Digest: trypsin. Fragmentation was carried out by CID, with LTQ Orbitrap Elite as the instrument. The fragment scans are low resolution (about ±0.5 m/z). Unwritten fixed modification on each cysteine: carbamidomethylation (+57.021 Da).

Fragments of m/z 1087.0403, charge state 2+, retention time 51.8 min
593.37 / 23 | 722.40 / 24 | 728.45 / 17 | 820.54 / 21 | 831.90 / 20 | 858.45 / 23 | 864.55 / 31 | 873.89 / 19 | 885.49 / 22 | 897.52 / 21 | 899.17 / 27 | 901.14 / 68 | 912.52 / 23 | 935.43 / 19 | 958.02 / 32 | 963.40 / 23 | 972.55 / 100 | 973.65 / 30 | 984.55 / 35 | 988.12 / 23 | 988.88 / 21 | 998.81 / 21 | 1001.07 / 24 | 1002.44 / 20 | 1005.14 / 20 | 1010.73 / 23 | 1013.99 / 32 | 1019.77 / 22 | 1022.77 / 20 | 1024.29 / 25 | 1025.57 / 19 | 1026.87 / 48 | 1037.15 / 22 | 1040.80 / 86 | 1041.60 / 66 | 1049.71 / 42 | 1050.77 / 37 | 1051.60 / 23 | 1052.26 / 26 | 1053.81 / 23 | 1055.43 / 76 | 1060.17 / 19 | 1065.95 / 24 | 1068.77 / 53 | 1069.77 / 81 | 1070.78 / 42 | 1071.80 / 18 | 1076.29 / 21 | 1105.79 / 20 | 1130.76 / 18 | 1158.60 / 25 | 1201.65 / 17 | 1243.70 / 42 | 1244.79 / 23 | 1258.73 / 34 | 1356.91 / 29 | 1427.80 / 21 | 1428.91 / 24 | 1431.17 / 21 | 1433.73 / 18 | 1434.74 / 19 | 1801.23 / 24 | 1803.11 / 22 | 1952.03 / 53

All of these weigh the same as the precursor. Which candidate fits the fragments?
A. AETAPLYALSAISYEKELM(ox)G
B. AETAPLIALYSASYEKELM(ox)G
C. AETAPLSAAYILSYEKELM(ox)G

A, peptide AETAPLYALSAISYEKELM(ox)G. The matched b and y ions number 12 for A, 10 for B and 9 for C.

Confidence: almost certain, 99%
Peak annotations: 972.55 y8+, 901.14 y16++, 1243.70 y11+, 1049.71 b19++, 973.65 y8+ isotope, 1356.91 y12+, 1801.23 y16+, 722.40 y6+, 1244.79 y11+ isotope, 593.37 y5+, 912.52 b9-H2O+, 885.49 y7+, 1427.80 y13+, 1433.73 b14-H2O+, 728.45 b7-H2O+, 1201.65 b12+